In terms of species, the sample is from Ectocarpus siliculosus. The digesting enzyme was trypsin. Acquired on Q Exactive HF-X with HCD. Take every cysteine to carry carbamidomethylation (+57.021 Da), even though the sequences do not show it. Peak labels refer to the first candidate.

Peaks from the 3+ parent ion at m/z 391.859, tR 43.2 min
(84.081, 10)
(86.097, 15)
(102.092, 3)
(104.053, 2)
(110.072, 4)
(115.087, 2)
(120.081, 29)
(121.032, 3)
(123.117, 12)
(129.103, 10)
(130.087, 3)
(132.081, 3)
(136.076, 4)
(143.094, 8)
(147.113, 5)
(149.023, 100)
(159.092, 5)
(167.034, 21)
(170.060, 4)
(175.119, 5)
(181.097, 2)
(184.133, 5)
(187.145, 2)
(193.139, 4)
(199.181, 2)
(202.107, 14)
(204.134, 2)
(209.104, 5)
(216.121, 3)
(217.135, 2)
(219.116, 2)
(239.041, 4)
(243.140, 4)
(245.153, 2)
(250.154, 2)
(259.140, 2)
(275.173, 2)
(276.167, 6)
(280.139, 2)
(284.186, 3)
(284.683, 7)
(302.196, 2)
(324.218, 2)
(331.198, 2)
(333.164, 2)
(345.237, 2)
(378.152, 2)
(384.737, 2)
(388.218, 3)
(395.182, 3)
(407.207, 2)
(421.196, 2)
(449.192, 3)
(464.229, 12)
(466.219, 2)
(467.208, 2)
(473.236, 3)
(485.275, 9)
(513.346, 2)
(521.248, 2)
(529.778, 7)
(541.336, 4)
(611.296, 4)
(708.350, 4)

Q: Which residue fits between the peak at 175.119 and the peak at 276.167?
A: Between the peaks lies a gap of 101.048, matching threonine (T), for which the residue mass is 101.048.

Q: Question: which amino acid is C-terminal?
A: R, that is, arginine.

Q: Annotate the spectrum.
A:
| m/z | ion |
|---|---|
| 175.12 | y1+ +R |
| 276.17 | y2+ +T |
| 407.21 | y3+ +M |
| 464.23 | y4+ +G |
| 611.30 | y5+ +F |
| 708.35 | y6+ +P |
| 395.18 | b3+ +WAH |
| 466.22 | b4+ +A |
| 259.14 | y2-NH3+ |
| 104.05 | imm. M |
| 110.07 | imm. H |
| 120.08 | imm. F |
| 159.09 | imm. W |

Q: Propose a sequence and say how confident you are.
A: WAHAPFGMTR
Match probability: 0.99